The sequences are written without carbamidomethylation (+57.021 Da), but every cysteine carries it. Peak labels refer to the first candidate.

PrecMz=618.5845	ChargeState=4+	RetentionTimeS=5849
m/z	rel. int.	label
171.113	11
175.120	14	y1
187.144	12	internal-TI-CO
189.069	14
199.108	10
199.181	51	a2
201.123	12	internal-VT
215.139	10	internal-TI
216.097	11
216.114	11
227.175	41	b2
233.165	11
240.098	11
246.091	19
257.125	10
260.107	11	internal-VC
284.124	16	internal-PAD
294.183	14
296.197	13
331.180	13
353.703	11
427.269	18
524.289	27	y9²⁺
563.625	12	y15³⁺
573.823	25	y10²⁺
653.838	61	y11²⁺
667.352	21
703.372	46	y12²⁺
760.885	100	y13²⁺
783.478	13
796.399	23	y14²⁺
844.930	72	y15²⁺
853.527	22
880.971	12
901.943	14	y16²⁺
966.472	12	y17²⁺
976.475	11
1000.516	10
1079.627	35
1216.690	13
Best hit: IIVTIENPADVCVISARPYGQR
Conf.: 0.99
Modifications: only the fixed ones | Elemental formula: C108H179N31O33S | Calculated monoisotopic mass: 2470.3002 Da | Share of listed intensity explained: 64% | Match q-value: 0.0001 | Organism: Nematostella vectensis
Likely interfering peptide: GMGIQQSQGWQQYMIHHPEPHVLLFK, 5+, precursor 618.71. Ions: b2 (189.07); b3 (246.09); y2 (294.18); y7 (853.53); y9 (1079.63); y10 (1216.69)

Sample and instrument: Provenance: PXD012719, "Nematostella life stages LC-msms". The sample was sourced from Nematostella vectensis. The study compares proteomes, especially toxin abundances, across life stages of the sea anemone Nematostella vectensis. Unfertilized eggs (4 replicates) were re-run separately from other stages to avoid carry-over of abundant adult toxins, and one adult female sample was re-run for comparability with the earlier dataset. Cleavage enzyme: trypsin. How were the spectra acquired? On Q Exactive, using HCD.